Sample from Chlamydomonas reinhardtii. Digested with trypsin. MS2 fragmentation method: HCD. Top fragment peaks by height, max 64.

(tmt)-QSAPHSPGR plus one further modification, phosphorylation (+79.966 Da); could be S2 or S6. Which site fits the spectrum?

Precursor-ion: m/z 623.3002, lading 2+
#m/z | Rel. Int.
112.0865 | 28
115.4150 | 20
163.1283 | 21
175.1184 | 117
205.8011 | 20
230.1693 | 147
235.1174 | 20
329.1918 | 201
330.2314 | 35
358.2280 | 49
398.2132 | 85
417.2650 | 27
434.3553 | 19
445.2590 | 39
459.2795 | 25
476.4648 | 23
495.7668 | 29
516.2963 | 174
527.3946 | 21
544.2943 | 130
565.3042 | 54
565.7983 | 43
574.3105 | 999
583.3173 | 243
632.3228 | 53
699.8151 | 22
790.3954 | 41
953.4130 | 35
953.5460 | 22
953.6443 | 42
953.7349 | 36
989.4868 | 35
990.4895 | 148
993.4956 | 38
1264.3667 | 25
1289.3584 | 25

The residue carrying it is S6: (tmt)-QSAPHS(ph)PGR. Evidence: b2 at 445.2590 and b3 at 516.2963. Fits S6. Does not fit S2.

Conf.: 99%
Fragment annotation: imm R-NH3 = 112.0865 | y1 = 175.1184 | intact tag = 230.1693 | internal-PH = 235.1174 | y3 = 329.1918 | a1 = 330.2314 | b1 = 358.2280 | y4-H3PO4 = 398.2132 | a2 = 417.2650 | b2 = 445.2590 | b3 = 516.2963 | precursor-H3PO4^2+ = 574.3105 | y6-H3PO4 = 632.3228 | y8-H3PO4 = 790.3954